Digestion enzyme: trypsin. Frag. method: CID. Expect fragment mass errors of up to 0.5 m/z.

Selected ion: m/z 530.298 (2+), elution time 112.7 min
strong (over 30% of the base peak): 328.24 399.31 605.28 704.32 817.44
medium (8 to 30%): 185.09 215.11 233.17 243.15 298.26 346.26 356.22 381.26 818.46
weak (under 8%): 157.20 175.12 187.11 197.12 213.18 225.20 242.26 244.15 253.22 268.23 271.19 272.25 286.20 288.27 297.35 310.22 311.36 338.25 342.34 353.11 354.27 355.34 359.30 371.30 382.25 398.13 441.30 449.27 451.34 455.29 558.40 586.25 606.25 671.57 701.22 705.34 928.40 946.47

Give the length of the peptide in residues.
9 residues in total.

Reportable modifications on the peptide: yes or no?
Nope.

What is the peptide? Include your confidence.
1. IEIVMDALR: 99%

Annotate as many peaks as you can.
175.12 y1
215.11 a2
225.20 b2-H2O
243.15 b2
271.19 y2-NH3
288.27 y2
328.24 a3
356.22 b3
359.30 y3
455.29 b4
586.25 b5
605.28 y5
606.25 y5 isotope
704.32 y6
705.34 y6 isotope
817.44 y7
818.46 y7 isotope
946.47 y8

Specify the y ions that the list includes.
y1, y2, y3, y5, y6, y7 and y8.

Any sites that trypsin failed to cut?
None present.

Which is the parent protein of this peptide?
Energy-dependent translational throttle protein EttA (ettA, A0A1Z3NA05, Bdellovibrio bacteriovorus), residues 148 to 156.

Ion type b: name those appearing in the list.
b2, b3, b4 and b5.